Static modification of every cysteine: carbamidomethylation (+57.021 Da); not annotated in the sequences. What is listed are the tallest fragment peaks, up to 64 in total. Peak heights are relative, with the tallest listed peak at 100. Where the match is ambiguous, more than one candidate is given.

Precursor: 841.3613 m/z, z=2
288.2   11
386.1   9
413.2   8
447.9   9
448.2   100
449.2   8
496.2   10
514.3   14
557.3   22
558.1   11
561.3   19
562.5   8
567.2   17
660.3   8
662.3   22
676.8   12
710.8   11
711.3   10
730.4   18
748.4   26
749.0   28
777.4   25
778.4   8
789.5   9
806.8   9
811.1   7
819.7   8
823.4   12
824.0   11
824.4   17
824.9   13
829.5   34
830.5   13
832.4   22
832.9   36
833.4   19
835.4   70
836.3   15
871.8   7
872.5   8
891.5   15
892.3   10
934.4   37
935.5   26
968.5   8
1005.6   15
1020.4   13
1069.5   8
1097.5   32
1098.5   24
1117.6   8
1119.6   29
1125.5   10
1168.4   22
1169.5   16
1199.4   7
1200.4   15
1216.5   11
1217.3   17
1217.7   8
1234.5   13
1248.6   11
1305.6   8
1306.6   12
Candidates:
* FDNGENNNDTICIR 0.99
Monoisotopic mass: 1680.7162 Da | Share of listed intensity explained: 32% | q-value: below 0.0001 | Protein match: RRM domain-containing protein (AB1Y20_007189, A0AB34IVD5) | Position in protein: 215-228 | Observed mass: 1680.708 Da
What each peak is: y2 = 288.2, y3 = 448.2, y3 13C = 449.2, y4 = 561.3, y4 13C = 562.5, b6-NH3 = 660.3, y5 = 662.3, y6 = 777.4, y6 13C = 778.4, p-H2O²⁺ = 832.4, y7 = 891.5, y7 13C = 892.3, y8 = 1005.6, b9 = 1020.4, y9 = 1119.6, b11-H2O = 1216.5, b11 = 1234.5, y10 = 1248.6, y11 = 1305.6

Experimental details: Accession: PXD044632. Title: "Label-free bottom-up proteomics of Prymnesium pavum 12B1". The sample was sourced from Prymnesium parvum. The sample: strain: 12B1; material: lyophilized cell pellet; extract: tryptic peptides (urea/SDS lysate). The sample was digested using trypsin. Instrument = Orbitrap Fusion; fragmentation = CID. The fragment scans are low resolution (about ±0.5 m/z).